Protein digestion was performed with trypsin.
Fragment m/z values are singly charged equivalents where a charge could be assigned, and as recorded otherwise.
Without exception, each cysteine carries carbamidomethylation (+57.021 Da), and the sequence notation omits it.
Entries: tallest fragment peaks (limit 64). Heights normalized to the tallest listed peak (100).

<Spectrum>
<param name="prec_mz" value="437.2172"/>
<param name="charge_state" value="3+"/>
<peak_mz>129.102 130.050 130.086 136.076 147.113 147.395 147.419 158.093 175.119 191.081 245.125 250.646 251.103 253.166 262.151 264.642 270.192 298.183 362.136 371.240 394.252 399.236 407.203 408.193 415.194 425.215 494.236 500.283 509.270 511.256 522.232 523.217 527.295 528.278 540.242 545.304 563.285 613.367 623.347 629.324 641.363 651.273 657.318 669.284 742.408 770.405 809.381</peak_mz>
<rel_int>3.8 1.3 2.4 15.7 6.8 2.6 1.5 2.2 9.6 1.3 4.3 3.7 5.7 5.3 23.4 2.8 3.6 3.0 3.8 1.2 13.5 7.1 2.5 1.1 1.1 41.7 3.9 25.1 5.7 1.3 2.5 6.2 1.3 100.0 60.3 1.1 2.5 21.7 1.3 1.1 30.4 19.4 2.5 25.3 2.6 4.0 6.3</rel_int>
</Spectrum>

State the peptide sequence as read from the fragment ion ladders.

Charge 3+ and m/z 437.2172 put the neutral mass of the precursor at 1308.630 Da.

y ions: C-terminus first, starting mass water plus a proton (19.018):
y1 175.119: +156.101 = R
y2 262.151: +87.032 = S
y3 425.215: +163.064 = Y
y4 540.242: +115.027 = maybe D
y5 669.284: +129.042 = E
MH+ exceeds the last y ion by 640.35, corresponding to a gap (residues unknown)

b-ion ladder, read starting at the N-terminus, from a single proton (1.007):
b2 270.192: +269.185 = a gap, perhaps L/I + R
b3 399.236: +129.044 = E
b4 528.278: +129.042 = E
b5 641.363: +113.085 = L/I
b6 770.405: +129.042 = E

Partial sequence: [gap 269.185]EELE[gap 115.027]YSR. Mass does not tell L from I, so L stands for either.

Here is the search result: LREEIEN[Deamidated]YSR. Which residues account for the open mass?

269.185 = LR (calculated 269.185)
115.027 = N[Deamidated] (calculated 115.027)
Calculated mass 1308.631 Da; observed 1308.630 Da.

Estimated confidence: high, 99%
Fragment assignments: 136.076 -> Y immonium; 158.093 -> y1-NH3; 175.119 -> y1; 245.125 -> y2-NH3; 251.103 -> int YS; 253.166 -> b2-NH3; 262.151 -> y2; 264.642 -> b4++; 270.192 -> b2; 371.240 -> a3; 399.236 -> b3; 407.203 -> y3-H2O; 408.193 -> y3-NH3; 415.194 -> int REE; 425.215 -> y3; 500.283 -> a4; 511.256 -> b4-NH3; 522.232 -> y4-H2O; 523.217 -> y4-NH3; 528.278 -> b4; 540.242 -> y4; 613.367 -> a5; 623.347 -> b5-H2O; 641.363 -> b5; 651.273 -> y5-H2O; 669.284 -> y5; 742.408 -> a6; 770.405 -> b6